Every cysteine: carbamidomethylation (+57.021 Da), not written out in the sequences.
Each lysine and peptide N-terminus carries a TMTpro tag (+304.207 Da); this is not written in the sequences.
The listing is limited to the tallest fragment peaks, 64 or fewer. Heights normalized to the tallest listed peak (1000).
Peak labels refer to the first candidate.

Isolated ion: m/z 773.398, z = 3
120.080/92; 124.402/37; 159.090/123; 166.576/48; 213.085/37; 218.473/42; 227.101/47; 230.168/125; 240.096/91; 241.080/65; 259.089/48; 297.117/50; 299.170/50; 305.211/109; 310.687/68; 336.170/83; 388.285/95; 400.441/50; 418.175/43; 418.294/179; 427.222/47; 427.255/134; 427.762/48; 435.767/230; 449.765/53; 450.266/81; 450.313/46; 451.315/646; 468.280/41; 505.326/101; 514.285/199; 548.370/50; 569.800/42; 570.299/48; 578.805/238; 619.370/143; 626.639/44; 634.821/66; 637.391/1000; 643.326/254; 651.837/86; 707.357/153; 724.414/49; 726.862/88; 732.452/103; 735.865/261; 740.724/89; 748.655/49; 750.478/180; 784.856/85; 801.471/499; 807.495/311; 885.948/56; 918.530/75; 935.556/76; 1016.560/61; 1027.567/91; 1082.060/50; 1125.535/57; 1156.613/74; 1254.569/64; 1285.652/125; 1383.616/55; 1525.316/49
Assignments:
m/z 451.315: y1
m/z 637.391: y2
m/z 750.478: y3
m/z 807.495: y4
m/z 935.556: y5
m/z 468.280: y5²⁺
m/z 418.294: b1
m/z 505.326: b2
m/z 619.370: b3
m/z 732.452: b4
m/z 1125.535: b7
m/z 1254.569: b8
m/z 1383.616: b9
m/z 310.687: y2-NH3²⁺
m/z 918.530: y5-NH3
m/z 784.856: y10-H2O²⁺
m/z 801.471: b5-H3PO4
m/z 1027.567: b7-H3PO4
m/z 1156.613: b8-H3PO4
m/z 1285.652: b9-H3PO4
m/z 740.724: parent-H3PO4³⁺
m/z 227.101: internal PE
m/z 241.080: internal EE-H2O
m/z 259.089: internal EE
m/z 299.170: internal QGL
m/z 159.090: immonium W
m/z 305.211: cleaved tag
Proposed peptides: {"ISNLS[+79.9663]PEEEQGLWK": 0.99}
Modified residues: phosphorylation on S5 | Chemical formula: C88[13C]14H163N20[15N]4O34P | Theoretical neutral mass: 2317.1852 Da | Bond coverage: 11 of 13 | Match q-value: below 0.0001 | Protein: Protein FAM76B (FAM76B, Q5HYJ3) | Residues: 189-202 | Species: Homo sapiens | Neutral mass: 2317.172 Da | Order taken from the database: S5-E7

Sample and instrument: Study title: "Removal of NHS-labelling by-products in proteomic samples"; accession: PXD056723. Species listed for the study: Homo sapiens and Bos taurus. The sample: strain: Expi293; material: cell line tryptic peptides; treatment: pooled quench conditions; extract: phosphopeptide enriched (Zr IMAC); pooled channels: Tris, hydroxylamine, methylamine quench. Protein digestion was performed with trypsin. Fragment spectra were generated by HCD and measured on Orbitrap Ascend.